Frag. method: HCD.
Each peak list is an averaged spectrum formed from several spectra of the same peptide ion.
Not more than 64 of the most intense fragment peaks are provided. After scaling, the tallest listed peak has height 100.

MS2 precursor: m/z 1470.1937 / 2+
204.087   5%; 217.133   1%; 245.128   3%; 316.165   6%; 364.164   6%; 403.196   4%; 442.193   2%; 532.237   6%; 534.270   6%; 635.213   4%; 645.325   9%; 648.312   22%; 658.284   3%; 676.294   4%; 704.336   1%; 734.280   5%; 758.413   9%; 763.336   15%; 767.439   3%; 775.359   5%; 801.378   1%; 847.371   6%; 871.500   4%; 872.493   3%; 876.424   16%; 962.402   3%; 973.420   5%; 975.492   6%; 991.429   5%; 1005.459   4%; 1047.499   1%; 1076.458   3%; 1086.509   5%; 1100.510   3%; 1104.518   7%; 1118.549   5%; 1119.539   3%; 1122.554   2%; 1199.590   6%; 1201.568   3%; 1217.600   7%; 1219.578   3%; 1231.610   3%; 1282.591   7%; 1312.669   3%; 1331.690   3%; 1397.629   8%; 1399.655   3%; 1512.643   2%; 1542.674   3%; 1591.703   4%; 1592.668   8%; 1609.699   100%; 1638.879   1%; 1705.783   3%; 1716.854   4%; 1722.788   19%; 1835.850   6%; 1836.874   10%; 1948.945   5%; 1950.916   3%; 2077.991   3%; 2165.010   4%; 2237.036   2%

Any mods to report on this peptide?
Yes. On the peptide: carbamidomethylation on C17 and carbamidomethylation on C25.

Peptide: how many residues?
Peptide length = 27 residues.

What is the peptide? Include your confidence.
- VADSSPFASELLIPDDC(+57.02)FVLDNGLC(+57.02)GK 99%

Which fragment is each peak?
364.164  y3+
534.270  y5+
648.312  y6+
763.336  y7+
876.424  y8+
975.492  y9+
1122.554  y10+
1282.591  y11+
1397.629  y12+
1512.643  y13+
1609.699  y14+
1722.788  y15+
1835.850  y16+
1948.945  y17+
2077.991  y18+
2165.010  y19+
775.359  b8+
991.429  b10+
1104.518  b11+
1217.600  b12+
1591.703  y14-H2O+
1592.668  y14-NH3+
442.193  b5-H2O+
973.420  b10-H2O+
1086.509  b11-H2O+
1199.590  b12-H2O+
1312.669  b13-H2O+
217.133  int PF-CO
245.128  int PF
316.165  int PFA
403.196  int SPFA
532.237  int PFASE
635.213  int PDDC(+57.02)F
645.325  int PFASEL
734.280  int PDDC(+57.02)FV
1836.874  y16+ 13C